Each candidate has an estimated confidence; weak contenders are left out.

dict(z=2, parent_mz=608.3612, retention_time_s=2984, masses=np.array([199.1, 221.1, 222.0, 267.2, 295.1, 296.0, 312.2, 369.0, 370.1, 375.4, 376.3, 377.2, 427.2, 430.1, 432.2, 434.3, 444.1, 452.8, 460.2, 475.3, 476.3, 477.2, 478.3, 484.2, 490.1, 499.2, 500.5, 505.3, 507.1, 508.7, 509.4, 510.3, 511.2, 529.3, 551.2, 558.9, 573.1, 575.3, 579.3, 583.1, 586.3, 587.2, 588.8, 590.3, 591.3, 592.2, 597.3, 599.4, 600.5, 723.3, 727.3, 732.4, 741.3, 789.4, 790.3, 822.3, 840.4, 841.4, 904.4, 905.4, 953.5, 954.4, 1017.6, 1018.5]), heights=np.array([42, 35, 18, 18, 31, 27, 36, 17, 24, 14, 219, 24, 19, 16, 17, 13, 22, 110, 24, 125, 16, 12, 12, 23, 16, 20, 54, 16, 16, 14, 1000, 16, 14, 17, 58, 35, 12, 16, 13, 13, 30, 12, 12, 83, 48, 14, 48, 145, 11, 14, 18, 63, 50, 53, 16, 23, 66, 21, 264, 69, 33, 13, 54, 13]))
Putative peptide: VVLGDQDLK[TMT6plex]
Certainty: almost certain, 99%
Formula: C51[13C]4H95N12[15N]O17
Share of listed intensity explained: 67%
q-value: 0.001
Neutral mass: 1214.708 Da
Fragment annotation: b2 at 199.1 | b3-NH3 at 295.1 | b3 at 312.2 | y1 at 376.3 | y1 M+1 at 377.2 | y6^2 at 452.8 | b5 at 484.2 | y7^2 at 509.4 | y8^2 at 558.9 | y3-H2O at 586.3 | y3-H2O M+1 at 587.2 | precursor-H2O^2 at 599.4 | y4 at 732.4 | b8-H2O at 822.3 | b8 at 840.4 | b8 M+1 at 841.4 | y6 at 904.4 | y6 M+1 at 905.4 | y7 at 1017.6 | y7 M+1 at 1018.5

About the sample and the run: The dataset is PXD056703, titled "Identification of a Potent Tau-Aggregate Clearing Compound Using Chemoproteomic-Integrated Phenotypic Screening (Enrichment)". Organism: Homo sapiens. Sample details: strain: SH-SY5Y; material: cell lysate; extract: streptavidin enrichment of probe-labelled proteins. Cleaved with trypsin. Instrument and fragmentation method: Orbitrap Fusion Lumos, CID. Fragments were measured at unit resolution, so match them within 0.5 m/z.